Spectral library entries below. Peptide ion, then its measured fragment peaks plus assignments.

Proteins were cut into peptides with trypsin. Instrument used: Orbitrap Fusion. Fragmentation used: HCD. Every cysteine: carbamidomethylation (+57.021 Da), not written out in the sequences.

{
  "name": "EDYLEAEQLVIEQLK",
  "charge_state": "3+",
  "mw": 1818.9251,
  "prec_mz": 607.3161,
  "peaks": [[147.111, 37, "y1"], [157.132, 25], [159.090, 20], [169.133, 13], [173.091, 13], [173.127, 25], [173.462, 100], [175.118, 40], [185.127, 21], [185.163, 37], [187.143, 25], [197.127, 19], [199.179, 26], [200.101, 13], [201.086, 31], [201.122, 37], [213.158, 22], [215.137, 28], [221.082, 18], [225.041, 14], [227.174, 12], [229.117, 23], [239.093, 25], [242.149, 14], [243.132, 28], [245.075, 14, "b2"], [260.195, 20, "y2"], [341.216, 14, "internal-QLV"], [371.190, 19, "internal-EQL"], [390.127, 13, "b3-H2O"], [503.210, 17, "b4-H2O"], [517.294, 24, "y4"], [533.282, 12], [586.360, 19], [630.379, 79, "y5"], [634.325, 26], [724.355, 15], [729.446, 46, "y6"], [747.412, 13], [842.530, 14, "y7"]]
}
Estimated probability: 99%